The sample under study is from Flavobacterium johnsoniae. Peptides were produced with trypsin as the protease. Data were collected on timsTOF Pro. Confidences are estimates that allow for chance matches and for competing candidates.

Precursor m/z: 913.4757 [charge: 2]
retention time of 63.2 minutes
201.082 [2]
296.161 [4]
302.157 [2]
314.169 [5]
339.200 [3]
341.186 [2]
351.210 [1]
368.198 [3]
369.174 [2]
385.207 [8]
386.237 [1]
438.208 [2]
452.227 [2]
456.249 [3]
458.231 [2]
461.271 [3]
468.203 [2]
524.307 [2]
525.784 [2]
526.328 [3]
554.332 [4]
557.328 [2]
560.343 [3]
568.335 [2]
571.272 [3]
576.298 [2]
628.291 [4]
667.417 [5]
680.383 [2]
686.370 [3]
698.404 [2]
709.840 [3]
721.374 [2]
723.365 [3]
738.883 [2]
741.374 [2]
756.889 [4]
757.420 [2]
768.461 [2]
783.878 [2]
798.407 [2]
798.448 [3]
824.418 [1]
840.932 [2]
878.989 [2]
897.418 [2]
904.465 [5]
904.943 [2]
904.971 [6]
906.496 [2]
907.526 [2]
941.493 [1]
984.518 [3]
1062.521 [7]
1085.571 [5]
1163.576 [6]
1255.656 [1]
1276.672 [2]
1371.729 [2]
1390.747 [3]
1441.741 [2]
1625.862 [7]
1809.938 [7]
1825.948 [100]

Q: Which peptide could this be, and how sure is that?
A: EAIAADGLTWTHVSNLK 0.99

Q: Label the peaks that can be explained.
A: b3-H2O+ 296.161; b3+ 314.169; b4+ 385.207; int. HVSN 438.208; b5+ 456.249; y4+ 461.271; y5+ 560.343; b6+ 571.272; b7+ 628.291; y13++ 721.374; b8-H2O+ 723.365; b8+ 741.374; y14++ 756.889; b15++ 783.878; y7+ 798.448; b9-H2O+ 824.418; p-H2O++ 904.465; p-NH3++ 904.971; y8+ 984.518; y9+ 1085.571; y13+ 1441.741; y15+ 1625.862; p+ 1825.948

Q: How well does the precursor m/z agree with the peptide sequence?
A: We calculate m/z 913.4758, so the error is -0.1 ppm.